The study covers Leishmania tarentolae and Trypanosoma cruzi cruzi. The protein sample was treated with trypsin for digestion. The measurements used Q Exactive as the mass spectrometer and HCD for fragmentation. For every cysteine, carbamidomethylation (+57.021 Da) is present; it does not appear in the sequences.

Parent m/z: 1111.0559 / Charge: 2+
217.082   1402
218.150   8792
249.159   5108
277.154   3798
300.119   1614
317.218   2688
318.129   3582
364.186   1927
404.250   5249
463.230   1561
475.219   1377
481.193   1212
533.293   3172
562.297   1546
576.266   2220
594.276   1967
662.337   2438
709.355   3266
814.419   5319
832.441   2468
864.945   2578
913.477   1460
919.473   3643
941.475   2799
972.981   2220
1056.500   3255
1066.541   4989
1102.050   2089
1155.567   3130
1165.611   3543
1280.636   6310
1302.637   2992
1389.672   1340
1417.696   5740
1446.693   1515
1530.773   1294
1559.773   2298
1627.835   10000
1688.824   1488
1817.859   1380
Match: LYSETPLHDVFSGLEESVAK (0.99)
Mods: none
Calculated mass: 2220.0950 Da
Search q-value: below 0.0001
Protein: Uncharacterized protein (LtaPh_2209500, A0A640KGX4)
Species: Leishmania tarentolae
Neutral mass: 2220.097 Da
Order not shown by the fragments: L1-Y2, A19-K20
Fragment assignments:
217.082   1402 = SE internal
218.150   8792 = y2
249.159   5108 = a2
277.154   3798 = b2
300.119   1614 = SET-H2O internal
317.218   2688 = y3
318.129   3582 = SET internal
364.186   1927 = b3
404.250   5249 = y4
463.230   1561 = PLHD internal
475.219   1377 = b4-H2O
481.193   1212 = YSET internal
533.293   3172 = y5
562.297   1546 = PLHDV internal
576.266   2220 = b5-H2O
594.276   1967 = b5
662.337   2438 = y6
709.355   3266 = y13^2
814.419   5319 = y15^2
832.441   2468 = y8
864.945   2578 = y16^2
913.477   1460 = a8
919.473   3643 = y9
941.475   2799 = b8
972.981   2220 = y18^2
1056.500   3255 = b9
1066.541   4989 = y10
1102.050   2089 = precursor-H2O^2
1155.567   3130 = b10
1165.611   3543 = y11
1280.636   6310 = y12
1302.637   2992 = b11
1389.672   1340 = b12
1417.696   5740 = y13
1446.693   1515 = b13
1530.773   1294 = y14
1559.773   2298 = b14
1627.835   10000 = y15
1688.824   1488 = b15
1817.859   1380 = b16